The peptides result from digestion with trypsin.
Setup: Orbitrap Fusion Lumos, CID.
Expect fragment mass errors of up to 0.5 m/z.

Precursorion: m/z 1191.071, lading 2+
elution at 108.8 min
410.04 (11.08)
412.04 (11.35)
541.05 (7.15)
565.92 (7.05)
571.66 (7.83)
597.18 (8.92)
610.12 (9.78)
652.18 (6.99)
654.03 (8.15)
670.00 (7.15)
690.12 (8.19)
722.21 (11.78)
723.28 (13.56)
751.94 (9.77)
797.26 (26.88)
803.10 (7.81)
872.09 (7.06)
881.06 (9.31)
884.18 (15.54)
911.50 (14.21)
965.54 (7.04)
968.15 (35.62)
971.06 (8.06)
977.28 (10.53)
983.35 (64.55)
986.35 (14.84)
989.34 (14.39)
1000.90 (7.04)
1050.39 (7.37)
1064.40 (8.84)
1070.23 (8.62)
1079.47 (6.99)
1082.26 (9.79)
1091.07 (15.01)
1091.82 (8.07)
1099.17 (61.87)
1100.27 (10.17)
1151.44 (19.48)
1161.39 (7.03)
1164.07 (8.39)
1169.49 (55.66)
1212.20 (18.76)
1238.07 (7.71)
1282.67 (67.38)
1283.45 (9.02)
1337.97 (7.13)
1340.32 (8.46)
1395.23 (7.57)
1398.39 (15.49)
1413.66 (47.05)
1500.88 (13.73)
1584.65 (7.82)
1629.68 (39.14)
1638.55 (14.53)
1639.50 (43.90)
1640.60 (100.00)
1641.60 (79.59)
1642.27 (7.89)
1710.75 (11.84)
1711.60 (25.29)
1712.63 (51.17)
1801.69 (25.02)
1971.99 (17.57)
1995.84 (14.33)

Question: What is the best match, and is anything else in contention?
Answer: LSGKPTNVSVSVIMSEGDGIC(nem)Y
Match confidence: high, 99%

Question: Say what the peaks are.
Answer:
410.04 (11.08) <y2>
412.04 (11.35) <?>
541.05 (7.15) <?>
565.92 (7.05) <?>
571.66 (7.83) <?>
597.18 (8.92) <?>
610.12 (9.78) <?>
652.18 (6.99) <?>
654.03 (8.15) <?>
670.00 (7.15) <?>
690.12 (8.19) <?>
722.21 (11.78) <?>
723.28 (13.56) <?>
751.94 (9.77) <?>
797.26 (26.88) <b8>
803.10 (7.81) <?>
872.09 (7.06) <?>
881.06 (9.31) <y7>
884.18 (15.54) <b9>
911.50 (14.21) <?>
965.54 (7.04) <b10-18>
968.15 (35.62) <y8>
971.06 (8.06) <?>
977.28 (10.53) <?>
983.35 (64.55) <b10>
986.35 (14.84) <b20^2+>
989.34 (14.39) <?>
1000.90 (7.04) <?>
1050.39 (7.37) <?>
1064.40 (8.84) <?>
1070.23 (8.62) <?>
1079.47 (6.99) <?>
1082.26 (9.79) <?>
1091.07 (15.01) <y20^2+>
1091.82 (8.07) <?>
1099.17 (61.87) <y9>
1100.27 (10.17) <y9 isotope>
1151.44 (19.48) <b12-18>
1161.39 (7.03) <?>
1164.07 (8.39) <?>
1169.49 (55.66) <b12>
1212.20 (18.76) <y10>
1238.07 (7.71) <?>
1282.67 (67.38) <b13>
1283.45 (9.02) <?>
1337.97 (7.13) <?>
1340.32 (8.46) <?>
1395.23 (7.57) <?>
1398.39 (15.49) <y12>
1413.66 (47.05) <b14>
1500.88 (13.73) <?>
1584.65 (7.82) <y14>
1629.68 (39.14) <b16>
1638.55 (14.53) <?>
1639.50 (43.90) <?>
1640.60 (100.00) <?>
1641.60 (79.59) <?>
1642.27 (7.89) <?>
1710.75 (11.84) <?>
1711.60 (25.29) <?>
1712.63 (51.17) <?>
1801.69 (25.02) <b18>
1971.99 (17.57) <?>
1995.84 (14.33) <y18>